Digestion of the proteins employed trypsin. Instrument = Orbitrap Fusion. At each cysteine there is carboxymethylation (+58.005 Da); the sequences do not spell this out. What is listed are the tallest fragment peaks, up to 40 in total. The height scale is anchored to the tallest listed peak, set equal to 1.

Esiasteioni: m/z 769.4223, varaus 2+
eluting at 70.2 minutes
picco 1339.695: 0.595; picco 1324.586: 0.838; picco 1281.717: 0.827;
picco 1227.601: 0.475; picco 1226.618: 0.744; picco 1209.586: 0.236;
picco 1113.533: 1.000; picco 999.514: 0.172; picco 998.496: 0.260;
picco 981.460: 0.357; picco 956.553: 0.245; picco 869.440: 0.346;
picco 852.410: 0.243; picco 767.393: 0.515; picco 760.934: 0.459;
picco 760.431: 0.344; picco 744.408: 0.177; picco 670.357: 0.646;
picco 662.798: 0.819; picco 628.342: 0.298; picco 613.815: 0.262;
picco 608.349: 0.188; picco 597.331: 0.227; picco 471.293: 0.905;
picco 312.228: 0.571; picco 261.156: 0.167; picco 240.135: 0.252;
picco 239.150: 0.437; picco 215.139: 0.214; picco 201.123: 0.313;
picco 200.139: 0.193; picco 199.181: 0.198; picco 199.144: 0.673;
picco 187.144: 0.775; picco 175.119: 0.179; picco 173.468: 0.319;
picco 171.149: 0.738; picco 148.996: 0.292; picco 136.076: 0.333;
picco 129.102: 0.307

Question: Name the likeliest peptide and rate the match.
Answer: VVLLDENFHPLNK - 99%

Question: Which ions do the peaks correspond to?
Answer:
261.156,y2
471.293,y4
608.349,y5
998.496,y8
1113.533,y9
1226.618,y10
613.815,y10²⁺
1339.695,y11
670.357,y11²⁺
199.144,b2
312.228,b3
129.102,y1-H2O
1209.586,y10-NH3
171.149,a2

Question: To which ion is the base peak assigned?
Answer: Ion: y9. m/z: 1113.533. Corresponds to the last 9 residues (DENFHPLNK), charge 1+.